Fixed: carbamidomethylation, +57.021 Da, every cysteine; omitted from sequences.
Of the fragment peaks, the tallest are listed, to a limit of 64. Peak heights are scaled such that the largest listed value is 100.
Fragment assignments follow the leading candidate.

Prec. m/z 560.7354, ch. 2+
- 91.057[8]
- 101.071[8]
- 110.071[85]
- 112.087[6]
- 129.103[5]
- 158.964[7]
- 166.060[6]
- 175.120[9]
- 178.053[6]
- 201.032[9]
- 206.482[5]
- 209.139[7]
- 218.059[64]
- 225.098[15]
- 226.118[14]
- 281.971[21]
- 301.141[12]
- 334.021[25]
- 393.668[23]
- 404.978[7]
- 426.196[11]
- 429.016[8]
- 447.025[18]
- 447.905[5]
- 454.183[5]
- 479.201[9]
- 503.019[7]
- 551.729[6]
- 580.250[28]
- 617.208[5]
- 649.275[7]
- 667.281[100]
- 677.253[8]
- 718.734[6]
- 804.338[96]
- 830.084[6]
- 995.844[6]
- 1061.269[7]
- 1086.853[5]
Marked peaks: y_1 = 175.120; y_4 = 479.201; y_5 = 580.250; y_6 = 667.281; y_7 = 804.338; b_2 = 218.059; b_4 = 454.183; y_6-H2O = 649.275; y_7-H2O^2 = 393.668; prec-H2O^2 = 551.729; internal HS = 225.098; H immonium = 110.071; R-NH3 immonium = 112.087
Proposed peptides:
#1 GCVHSTSCGR	0.99
Modifications: only the fixed ones
Theoretical neutral mass: 1119.4550 Da
Bond coverage: 6 of 9
Precursor neutral mass: 1119.456 Da

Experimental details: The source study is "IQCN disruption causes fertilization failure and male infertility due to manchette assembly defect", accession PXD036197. Species of origin: Mus musculus. Sample conditions: strain: C57BL/6J; material: testis; time: 8 weeks of age; extract: calmodulin immunoprecipitation eluate. Proteins were subjected to digestion with trypsin. The measurements were made on Q Exactive HF. Multiply charged fragments may be listed at their singly charged m/z, since the data were charge-deconvoluted.